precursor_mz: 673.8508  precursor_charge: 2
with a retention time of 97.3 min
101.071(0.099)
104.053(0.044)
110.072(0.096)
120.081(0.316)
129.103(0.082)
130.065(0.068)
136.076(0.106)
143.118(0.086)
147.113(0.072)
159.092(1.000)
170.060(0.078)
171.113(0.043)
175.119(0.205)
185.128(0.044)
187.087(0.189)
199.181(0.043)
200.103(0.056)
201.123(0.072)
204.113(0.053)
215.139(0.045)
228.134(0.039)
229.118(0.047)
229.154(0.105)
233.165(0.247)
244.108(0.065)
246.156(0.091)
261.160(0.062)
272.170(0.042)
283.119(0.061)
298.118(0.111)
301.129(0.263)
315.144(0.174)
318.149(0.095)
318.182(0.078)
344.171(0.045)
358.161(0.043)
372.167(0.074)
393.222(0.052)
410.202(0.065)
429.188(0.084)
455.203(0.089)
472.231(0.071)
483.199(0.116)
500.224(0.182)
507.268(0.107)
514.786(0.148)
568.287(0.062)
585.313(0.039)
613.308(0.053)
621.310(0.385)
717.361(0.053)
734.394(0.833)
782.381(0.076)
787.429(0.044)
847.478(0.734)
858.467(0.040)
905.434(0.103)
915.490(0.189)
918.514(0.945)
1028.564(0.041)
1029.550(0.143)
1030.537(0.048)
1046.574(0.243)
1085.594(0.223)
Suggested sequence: GGWQAILNNFAR
ID confidence: 99%
Mods: none; Chemical formula: C61H91N19O16; Bonds covered: 9 of 11; Protein: Activator of Hsp90 ATPase homologue 1/2-like C-terminal domain-containing protein (LMG27198_39640, A0A9W6LTY4); Residues: 118-129; Observed mass: 1345.687 Da; Order taken from the database: G1-W3
What each peak is: y1 (175.119), y2 (246.156), y3 (393.222), y4 (507.268), y5 (621.310), y6 (734.394), y7 (847.478), y8 (918.514), y9 (1046.574), b3 (301.129), b4 (429.188), b5 (500.224), b6 (613.308), y6-NH3 (717.361), y9-NH3 (1029.550), b3-H2O (283.119), b5-NH3 (483.199), a5 (472.231), a6 (585.313), int AI (185.128), int QA (200.103), int LN (228.134), int GW (244.108), int WQ (315.144), int GWQ (372.167), imm. Q (101.071), imm. F (120.081), imm. W (159.092)

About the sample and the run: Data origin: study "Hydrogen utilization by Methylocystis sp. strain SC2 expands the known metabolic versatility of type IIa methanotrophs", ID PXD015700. The biological source of the sample is Methylocystis hydrogenophila. The digestion used trypsin. Instrument of acquisition: Q Exactive.